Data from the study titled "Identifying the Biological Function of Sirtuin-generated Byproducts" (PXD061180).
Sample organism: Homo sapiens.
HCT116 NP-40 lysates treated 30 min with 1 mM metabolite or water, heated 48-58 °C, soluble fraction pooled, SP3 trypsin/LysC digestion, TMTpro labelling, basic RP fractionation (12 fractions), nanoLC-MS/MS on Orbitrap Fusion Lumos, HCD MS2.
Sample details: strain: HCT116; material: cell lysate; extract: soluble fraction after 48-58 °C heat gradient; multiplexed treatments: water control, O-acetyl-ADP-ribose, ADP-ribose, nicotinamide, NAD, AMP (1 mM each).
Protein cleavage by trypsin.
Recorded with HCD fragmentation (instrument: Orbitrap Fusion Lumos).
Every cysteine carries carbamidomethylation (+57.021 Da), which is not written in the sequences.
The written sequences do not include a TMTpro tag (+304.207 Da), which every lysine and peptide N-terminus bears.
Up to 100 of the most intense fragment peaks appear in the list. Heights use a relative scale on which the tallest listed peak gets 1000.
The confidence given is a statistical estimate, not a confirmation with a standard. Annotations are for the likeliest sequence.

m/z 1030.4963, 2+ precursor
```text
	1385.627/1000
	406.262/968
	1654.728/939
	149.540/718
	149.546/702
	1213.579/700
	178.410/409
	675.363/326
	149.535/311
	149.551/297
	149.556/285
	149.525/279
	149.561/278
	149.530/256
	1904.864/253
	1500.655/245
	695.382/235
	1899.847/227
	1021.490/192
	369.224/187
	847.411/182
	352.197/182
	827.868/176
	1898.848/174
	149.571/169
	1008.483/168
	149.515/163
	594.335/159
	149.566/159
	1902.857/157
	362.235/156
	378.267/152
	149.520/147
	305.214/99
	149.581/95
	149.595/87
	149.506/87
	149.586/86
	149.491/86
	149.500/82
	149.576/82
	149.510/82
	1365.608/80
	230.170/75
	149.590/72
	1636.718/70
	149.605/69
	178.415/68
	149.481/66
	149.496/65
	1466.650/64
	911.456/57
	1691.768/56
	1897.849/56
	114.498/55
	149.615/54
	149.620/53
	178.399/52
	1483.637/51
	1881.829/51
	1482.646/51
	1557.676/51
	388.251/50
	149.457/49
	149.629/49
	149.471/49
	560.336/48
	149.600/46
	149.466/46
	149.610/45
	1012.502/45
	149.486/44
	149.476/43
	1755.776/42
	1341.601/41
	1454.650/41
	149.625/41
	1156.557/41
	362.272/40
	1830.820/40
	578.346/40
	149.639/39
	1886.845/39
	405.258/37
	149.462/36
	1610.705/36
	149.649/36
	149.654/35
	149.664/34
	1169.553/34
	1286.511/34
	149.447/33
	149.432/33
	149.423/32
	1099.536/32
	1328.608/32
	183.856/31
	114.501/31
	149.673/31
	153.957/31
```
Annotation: whole tag (305.214); y3-NH3 (352.197); y3 (369.224); a1 (378.267); b1 (406.262); b3 (560.336); y5 (594.335); b4 (675.363); y6 (695.382); y17(2+) (827.868); b6 (847.411); y8 (911.456); y9 (1012.502); p-H2O(2+) (1021.490); y10 (1099.536); y11 (1156.557); y12 (1213.579); y13 (1328.608); b12 (1365.608); y14 (1385.627); b13 (1466.650); y15-H2O (1482.646); y15-NH3 (1483.637); y15 (1500.655); y16 (1557.676); y17-H2O (1636.718); y17 (1654.728); b15 (1691.768)
Suggested sequence: TPGN[+0.9840]GDGGSTSETPQPPR - almost certain, 99%
Modifications: deamidation on N4; Bonds covered: 13 of 17; Protein: Mortality factor 4-like protein 1 (MORF4L1, Q9UBU8); Location: 156-173; Protein's organism: Homo sapiens; Neutral mass: 2058.978 Da